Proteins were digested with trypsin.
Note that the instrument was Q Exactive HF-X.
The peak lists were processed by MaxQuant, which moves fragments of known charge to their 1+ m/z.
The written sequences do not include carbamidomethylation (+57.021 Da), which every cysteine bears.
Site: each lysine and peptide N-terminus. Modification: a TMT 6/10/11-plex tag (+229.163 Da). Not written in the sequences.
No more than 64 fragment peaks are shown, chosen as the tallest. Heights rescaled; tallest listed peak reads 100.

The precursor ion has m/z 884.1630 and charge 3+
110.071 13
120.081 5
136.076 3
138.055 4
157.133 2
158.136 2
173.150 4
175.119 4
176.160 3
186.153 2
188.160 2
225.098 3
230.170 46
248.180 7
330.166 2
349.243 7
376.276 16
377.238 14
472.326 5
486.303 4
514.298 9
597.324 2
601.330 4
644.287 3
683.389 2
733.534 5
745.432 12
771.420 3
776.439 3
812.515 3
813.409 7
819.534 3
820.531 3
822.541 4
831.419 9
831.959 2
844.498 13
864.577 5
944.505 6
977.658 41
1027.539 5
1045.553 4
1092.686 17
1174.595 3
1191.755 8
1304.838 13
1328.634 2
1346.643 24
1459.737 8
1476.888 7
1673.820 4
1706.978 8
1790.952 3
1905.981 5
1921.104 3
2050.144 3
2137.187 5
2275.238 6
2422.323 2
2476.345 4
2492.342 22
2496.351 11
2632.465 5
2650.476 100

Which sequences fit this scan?
FHSETLTEGDLVDLMKK
Reliability: near certain, 99%

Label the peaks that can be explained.
110.07: imm(H), 120.08: imm(F), 225.10: internal-HS, 230.17: whole tag, 349.24: a1, 376.28: y1, 377.24: b1, 486.30: a2, 514.30: b2, 601.33: b3, 733.53: y2, 813.41: b5-H2O, 831.42: b5, 864.58: y3, 944.51: b6, 977.66: y4, 1027.54: b7-H2O, 1045.55: b7, 1092.69: y5, 1174.60: b8, 1191.76: y6, 1304.84: y7, 1328.63: b10-H2O, 1346.64: b10, 1459.74: b11, 1476.89: y9, 1673.82: b13, 1706.98: y11, 1921.10: y13, 2050.14: y14, 2137.19: y15, 2650.48: p

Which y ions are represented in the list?
y1, y2, y3, y4, y5, y6, y7, y9, y11, y13, y14 and y15.